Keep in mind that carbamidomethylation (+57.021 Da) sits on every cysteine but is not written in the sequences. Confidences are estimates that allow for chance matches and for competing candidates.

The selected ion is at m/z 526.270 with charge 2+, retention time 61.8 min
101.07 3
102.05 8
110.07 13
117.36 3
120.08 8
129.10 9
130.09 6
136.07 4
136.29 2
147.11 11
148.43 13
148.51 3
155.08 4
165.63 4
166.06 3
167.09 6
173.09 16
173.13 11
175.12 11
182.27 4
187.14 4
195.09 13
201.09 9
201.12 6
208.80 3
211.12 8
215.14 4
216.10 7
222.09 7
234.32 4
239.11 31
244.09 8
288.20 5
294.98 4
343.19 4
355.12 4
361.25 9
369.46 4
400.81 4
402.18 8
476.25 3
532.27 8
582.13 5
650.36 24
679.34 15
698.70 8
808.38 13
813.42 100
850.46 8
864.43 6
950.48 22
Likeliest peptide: THYTFNLR
Probability correct: 0.98
Modified residues: none
Matched intensity: 47%
Backbone bonds with an ion: 5 of 7
Measured neutral mass: 1050.525 Da
Order taken from the database: T4-N6
Annotated peaks: 175.12 y1, 288.20 y2, 650.36 y5, 813.42 y6, 950.48 y7, 239.11 b2, 402.18 b3, 211.12 a2, 476.25 TFNL internal, 110.07 imm(H), 120.08 imm(F), 136.07 imm(Y)

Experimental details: The sample: organism: Lepyronia quadrangularis; material: spermatostyles (pooled from several males); extract: SDS-PAGE gel slice, in-gel tryptic digest; fraction: gel slice 1. Proteins were cut into peptides with trypsin. Measured on Orbitrap Fusion Lumos.